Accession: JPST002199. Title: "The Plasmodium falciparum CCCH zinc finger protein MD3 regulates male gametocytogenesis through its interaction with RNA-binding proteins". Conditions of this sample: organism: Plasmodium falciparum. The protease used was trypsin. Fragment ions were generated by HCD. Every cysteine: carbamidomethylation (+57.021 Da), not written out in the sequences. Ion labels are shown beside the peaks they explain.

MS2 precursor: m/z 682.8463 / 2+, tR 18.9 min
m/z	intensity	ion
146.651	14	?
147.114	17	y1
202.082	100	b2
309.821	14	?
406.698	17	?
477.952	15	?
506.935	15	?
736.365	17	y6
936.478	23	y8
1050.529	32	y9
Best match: SNINSLSMENKK
Match probability: 90%
Modifications: none
Molecular formula: C55H97N17O21S
Share of listed intensity explained: 72%
Cleavages seen: 5 of 11
Measured neutral mass: 1363.678 Da
Order taken from the database: S1-N2, S5-L6, S7-K11